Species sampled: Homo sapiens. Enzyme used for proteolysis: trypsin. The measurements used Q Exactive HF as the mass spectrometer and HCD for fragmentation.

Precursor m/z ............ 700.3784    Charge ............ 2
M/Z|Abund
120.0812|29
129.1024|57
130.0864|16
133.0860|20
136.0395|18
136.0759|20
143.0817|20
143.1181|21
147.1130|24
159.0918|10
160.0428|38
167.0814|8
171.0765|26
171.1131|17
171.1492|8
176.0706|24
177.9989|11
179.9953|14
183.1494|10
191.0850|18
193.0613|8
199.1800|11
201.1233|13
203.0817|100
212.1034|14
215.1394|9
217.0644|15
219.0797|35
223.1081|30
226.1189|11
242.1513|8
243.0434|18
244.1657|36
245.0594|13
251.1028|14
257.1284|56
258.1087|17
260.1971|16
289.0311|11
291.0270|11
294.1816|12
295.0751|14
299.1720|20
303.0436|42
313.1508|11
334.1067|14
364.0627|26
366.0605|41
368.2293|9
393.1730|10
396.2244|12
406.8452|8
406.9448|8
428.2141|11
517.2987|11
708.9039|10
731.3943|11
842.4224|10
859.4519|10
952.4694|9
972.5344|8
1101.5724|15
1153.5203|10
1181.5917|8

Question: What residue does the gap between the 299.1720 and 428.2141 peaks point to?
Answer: That is a gap of 129.0421, so it matches glutamate (E) (residue mass 129.0426).

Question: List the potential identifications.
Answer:
  GLQELQDVAADLK (99%)

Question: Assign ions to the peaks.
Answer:
147.11 y1
260.20 y2
517.30 y5
731.39 y7
859.45 y8
972.53 y9
1101.57 y10
171.11 b2
299.17 b3
428.21 b4
129.10 y1-18
130.09 y1-17
842.42 y8-17
143.12 a2